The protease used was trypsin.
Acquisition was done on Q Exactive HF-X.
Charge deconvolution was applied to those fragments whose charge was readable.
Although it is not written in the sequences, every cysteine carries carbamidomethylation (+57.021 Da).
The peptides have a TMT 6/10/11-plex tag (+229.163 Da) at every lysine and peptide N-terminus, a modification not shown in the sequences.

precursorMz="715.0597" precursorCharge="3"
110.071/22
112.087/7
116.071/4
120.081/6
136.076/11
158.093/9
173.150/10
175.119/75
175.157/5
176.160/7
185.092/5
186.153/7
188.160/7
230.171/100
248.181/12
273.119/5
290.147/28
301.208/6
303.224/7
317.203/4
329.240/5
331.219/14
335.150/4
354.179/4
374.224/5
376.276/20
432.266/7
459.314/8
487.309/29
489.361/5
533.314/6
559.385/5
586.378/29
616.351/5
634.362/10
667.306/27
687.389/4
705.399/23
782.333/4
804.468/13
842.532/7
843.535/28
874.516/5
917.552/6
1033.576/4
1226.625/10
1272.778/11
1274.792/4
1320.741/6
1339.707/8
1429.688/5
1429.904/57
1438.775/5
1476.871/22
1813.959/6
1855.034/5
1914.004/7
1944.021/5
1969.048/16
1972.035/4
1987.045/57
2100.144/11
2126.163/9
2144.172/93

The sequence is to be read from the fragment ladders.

With m/z 715.0597 and charge 3+, the precursor has a neutral mass of 2142.157 Da.

y series (read from the C-terminus; start 19.018, water plus a proton):
y1 175.119: +156.101 = R
y2 290.147: +115.028 = D
y? 667.306: +377.159 = unidentified residues
y? 782.333: +115.027 = D
y? 1226.625: +444.292 = a gap, perhaps K(+229.16) + S
y? 1339.707: +113.082 = L/I
y? 1438.775: +99.068 = V
From the end of the y ladder to the whole peptide (MH+): 704.39 = unidentified residues

b ladder as read from the N-terminus, with a proton (1.007) as the base:
b1 331.219: +330.212 = T with the terminal +229.16
b2 432.266: +101.047 = T
b3 533.314: +101.048 = T
b4 634.362: +101.048 = T
b5 705.399: +71.037 = A
b6 804.468: +99.069 = V
b7 917.552: +113.084 = L/I
b? 1476.871: +559.319 = unidentified residues
b? 1969.048: +492.177 = unidentified residues
Interval from the last b ion to the full peptide (MH+ less H2O): 156.11 = R

So far the sequence reads TTTTAVL[444.292]D[377.159]DR, with masses in place of the unread parts. Mass does not tell L from I, so L stands for either.

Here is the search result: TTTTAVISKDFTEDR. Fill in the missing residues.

- SK(tmt): calculated 444.290, observed 444.292
- FTE: calculated 377.159, observed 377.159
Whole peptide: calculated 2142.157 Da, measured 2142.157.

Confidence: very strong
Fragment ions:
175.119  y1
290.147  y2
667.306  y5
782.333  y6
1226.625  y8
1339.707  y9
1438.775  y10
331.219  b1
432.266  b2
533.314  b3
634.362  b4
705.399  b5
804.468  b6
917.552  b7
1476.871  b10
1969.048  b14
158.093  y1-NH3
273.119  y2-NH3
616.351  b4-H2O
687.389  b5-H2O
303.224  a1
112.087  imm. R-NH3
120.081  imm. F
230.171  intact tag